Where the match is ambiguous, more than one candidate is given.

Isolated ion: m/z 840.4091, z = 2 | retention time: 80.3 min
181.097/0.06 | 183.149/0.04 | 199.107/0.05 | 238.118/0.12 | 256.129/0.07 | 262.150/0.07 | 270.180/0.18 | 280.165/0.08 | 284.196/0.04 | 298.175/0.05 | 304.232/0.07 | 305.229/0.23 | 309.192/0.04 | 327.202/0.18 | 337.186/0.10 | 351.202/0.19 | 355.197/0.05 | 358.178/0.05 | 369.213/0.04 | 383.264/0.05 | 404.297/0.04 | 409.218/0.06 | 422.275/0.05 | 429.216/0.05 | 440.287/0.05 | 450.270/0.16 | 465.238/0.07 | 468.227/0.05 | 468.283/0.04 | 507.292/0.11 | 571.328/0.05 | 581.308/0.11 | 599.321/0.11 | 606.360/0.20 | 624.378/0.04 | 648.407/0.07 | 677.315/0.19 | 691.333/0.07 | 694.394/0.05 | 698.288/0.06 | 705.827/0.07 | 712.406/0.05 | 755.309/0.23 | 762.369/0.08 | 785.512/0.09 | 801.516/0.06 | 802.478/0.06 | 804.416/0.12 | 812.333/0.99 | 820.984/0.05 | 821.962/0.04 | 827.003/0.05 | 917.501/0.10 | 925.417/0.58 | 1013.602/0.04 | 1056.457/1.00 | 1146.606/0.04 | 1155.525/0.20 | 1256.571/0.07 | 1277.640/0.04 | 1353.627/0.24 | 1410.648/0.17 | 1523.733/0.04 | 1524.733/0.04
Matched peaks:
m/z 262.15: y2
m/z 409.22: y3
m/z 698.29: y5
m/z 755.31: y6
m/z 812.33: y7
m/z 925.42: y8
m/z 1056.46: y9
m/z 1155.53: y10
m/z 1256.57: y11
m/z 1353.63: y12
m/z 677.32: y12²⁺
m/z 1410.65: y13
m/z 705.83: y13²⁺
m/z 1523.73: y14
m/z 762.37: y14²⁺
m/z 270.18: b2
m/z 327.20: b3
m/z 309.19: b3-H2O
m/z 507.29: b5-H2O
m/z 606.36: b6-H2O
m/z 181.10: int. PT-H2O
m/z 199.11: int. PT
m/z 238.12: int. GPT-H2O
m/z 256.13: int. GPT
m/z 280.17: int. PTV-H2O
m/z 298.18: int. PTV
m/z 355.20: int. GPTV
m/z 369.21: int. LGPT
m/z 429.22: int. PTVM
m/z 599.32: int. PTVMLG
m/z 1524.73: y14+i
Best candidate: (carb)-LLGPTVMLGGC(cam)EFSR
Chance of being right: 90%
Chemical formula: C72H118N20O22S2 | Theoretical neutral mass: 1678.8171 Da | Bonds covered: 12 of 14 | Neutral mass: 1678.804 Da

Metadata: The sample was prepared from Homo sapiens. Conditions of this sample: strain: BT-474; material: cultured breast cancer cells; extract: full proteome, hydrophilic strong anion exchange fractionation; fraction: 6. Peptides were produced with trypsin as the protease. How were the ions fragmented? By HCD.